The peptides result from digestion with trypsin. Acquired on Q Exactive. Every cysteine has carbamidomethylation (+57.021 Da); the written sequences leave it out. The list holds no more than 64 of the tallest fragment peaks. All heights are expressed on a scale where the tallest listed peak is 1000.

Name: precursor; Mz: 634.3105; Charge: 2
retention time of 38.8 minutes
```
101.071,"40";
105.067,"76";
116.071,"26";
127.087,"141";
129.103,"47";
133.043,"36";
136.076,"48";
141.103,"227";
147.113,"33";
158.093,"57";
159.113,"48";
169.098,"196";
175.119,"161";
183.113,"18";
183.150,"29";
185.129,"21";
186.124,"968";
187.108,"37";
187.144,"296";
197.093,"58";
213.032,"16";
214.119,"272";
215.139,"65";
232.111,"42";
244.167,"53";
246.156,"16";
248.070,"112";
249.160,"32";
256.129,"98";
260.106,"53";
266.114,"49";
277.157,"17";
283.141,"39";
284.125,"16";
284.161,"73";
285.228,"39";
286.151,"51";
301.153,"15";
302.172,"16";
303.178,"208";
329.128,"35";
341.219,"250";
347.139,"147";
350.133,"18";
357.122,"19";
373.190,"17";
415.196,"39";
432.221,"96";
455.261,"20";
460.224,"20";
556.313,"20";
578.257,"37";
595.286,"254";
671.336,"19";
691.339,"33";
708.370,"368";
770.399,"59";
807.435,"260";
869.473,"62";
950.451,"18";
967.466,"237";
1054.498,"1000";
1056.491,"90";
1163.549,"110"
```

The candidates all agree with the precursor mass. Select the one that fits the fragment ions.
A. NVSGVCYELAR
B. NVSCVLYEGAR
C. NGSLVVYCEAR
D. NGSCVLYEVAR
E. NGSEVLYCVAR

It's B: NVSCVLYEGAR.

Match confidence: 99%
Fragment assignments:
175.119,y1
246.156,y2
303.178,y3
432.221,y4
595.286,y5
708.370,y6
807.435,y7
967.466,y8
1054.498,y9
214.119,b2
301.153,b3
158.093,y1-NH3
286.151,y3-NH3
415.196,y4-NH3
578.257,y5-NH3
691.339,y6-NH3
950.451,y8-NH3
197.093,b2-NH3
283.141,b3-H2O
284.125,b3-NH3
186.124,a2
159.113,int VS-CO
169.098,int VS-H2O
187.108,int VS
232.111,int CV-CO
248.070,int SC
249.160,int LY-CO
260.106,int CV
277.157,int LY
329.128,int VSC-H2O
347.139,int VSC
350.133,int YEG
373.190,int CVL
460.224,int SCVL
133.043,imm C(cam)
136.076,imm Y